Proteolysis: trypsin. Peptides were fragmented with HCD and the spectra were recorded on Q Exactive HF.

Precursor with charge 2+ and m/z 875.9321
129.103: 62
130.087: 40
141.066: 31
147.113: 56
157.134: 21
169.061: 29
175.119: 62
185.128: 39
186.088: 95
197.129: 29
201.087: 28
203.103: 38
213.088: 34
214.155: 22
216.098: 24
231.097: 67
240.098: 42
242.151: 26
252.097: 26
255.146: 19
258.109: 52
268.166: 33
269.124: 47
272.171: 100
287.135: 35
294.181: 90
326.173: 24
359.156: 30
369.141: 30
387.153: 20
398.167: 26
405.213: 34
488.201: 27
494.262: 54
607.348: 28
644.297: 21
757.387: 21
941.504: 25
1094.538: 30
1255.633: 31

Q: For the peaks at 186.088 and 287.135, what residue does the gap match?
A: The spacing comes out at 101.047. That corresponds to threonine (T), residue mass 101.048.

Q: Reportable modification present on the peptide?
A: No, none to report.

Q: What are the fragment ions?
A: 129.103 y1-H2O | 130.087 y1-NH3 | 147.113 y1 | 169.061 b2-NH3 | 186.088 b2 | 269.124 b3-H2O | 287.135 b3 | 294.181 y2 | 359.156 internal-TEQ | 369.141 internal-EEQ-H2O | 387.153 internal-EEQ | 398.167 b4-H2O | 405.213 y3-H2O | 488.201 internal-TEEQ | 494.262 y4 | 607.348 y5 | 1094.538 y9

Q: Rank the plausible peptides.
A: ANTEQLTEEQIAEFK [very strong, 99%]

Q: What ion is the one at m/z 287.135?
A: The ion observed at m/z 287.135 is b3. It represents the first 3 residues (ANT), charge 1+.

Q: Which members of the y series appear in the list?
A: y1, y2, y4, y5 and y9.

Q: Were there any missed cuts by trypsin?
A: No site was missed.

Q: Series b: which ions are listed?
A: b2 and b3.